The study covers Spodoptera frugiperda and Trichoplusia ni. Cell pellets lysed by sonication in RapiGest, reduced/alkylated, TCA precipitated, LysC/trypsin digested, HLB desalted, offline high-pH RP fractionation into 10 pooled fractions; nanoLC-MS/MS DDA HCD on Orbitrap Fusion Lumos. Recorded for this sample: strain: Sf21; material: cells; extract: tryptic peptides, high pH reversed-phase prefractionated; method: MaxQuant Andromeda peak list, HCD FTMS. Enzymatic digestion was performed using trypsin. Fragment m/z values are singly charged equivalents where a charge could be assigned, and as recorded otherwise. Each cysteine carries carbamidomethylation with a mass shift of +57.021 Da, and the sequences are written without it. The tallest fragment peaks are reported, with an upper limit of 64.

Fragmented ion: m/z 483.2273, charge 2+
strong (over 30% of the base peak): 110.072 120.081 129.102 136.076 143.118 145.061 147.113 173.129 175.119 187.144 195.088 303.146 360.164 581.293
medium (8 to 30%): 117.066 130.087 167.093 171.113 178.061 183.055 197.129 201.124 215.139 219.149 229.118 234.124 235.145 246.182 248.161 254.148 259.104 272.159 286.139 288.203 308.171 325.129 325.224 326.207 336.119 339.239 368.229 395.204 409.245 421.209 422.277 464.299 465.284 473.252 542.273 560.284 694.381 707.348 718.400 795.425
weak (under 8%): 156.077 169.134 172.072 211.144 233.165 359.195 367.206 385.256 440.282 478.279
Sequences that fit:
  SGNFSIGHF (prob. 0.99)
PTMs: none
Formula: C44H60N12O13
Theoretical neutral mass: 964.4403 Da
Mass error: -0.2 ppm
Intensity explained: 30%
Measured neutral mass: 964.440 Da
Stretches of unproven order: S1-G2, H8-F9
Assigned peaks: {"110.072": "Imm-H", "117.066": "a2", "120.081": "Imm-F", "145.061": "b2", "259.104": "b3", "303.146": "y2", "308.171": "int(IGH)", "360.164": "y3", "395.204": "int(SIGH)", "473.252": "y4", "542.273": "y5-H2O", "560.284": "y5", "707.348": "y6"}